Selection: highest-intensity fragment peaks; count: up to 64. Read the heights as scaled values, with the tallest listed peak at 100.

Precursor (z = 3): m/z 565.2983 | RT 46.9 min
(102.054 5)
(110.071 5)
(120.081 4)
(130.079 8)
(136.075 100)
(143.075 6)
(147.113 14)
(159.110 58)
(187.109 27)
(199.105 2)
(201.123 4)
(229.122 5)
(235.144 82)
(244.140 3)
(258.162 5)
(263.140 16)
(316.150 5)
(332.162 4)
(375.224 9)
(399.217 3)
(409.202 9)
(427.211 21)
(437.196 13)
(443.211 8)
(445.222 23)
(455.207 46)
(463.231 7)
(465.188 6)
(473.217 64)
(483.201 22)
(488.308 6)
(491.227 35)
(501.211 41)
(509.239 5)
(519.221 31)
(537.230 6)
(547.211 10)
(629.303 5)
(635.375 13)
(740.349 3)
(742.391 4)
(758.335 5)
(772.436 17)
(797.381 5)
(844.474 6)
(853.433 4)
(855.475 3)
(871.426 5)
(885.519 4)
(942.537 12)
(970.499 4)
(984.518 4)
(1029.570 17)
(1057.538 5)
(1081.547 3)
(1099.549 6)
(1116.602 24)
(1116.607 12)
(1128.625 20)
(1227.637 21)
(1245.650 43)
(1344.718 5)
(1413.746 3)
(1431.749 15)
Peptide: YVSVESSGLHFILDK, 99%
Modified residues: none
Molecular formula: C78H120N18O24
Monoisotopic mass: 1692.8723 Da
Error: +0.5 ppm
Share of listed intensity explained: 45%
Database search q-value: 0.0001
Measured neutral mass: 1692.873 Da
Ions assigned: imm E 102.054, imm H 110.071, imm F 120.081, imm Y 136.075, y1 147.113, VS internal 187.109, a2 235.144, b2 263.140, SVE internal 316.150, b3-H2O 332.162, y3 375.224, y4 488.308, y5 635.375, y6 772.436, y7 885.519, y8 942.537, y9 1029.570, y10 1116.607, y11-H2O 1227.637, y11 1245.650, y12 1344.718, y13-H2O 1413.746, y13 1431.749

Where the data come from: Digestion was done with trypsin.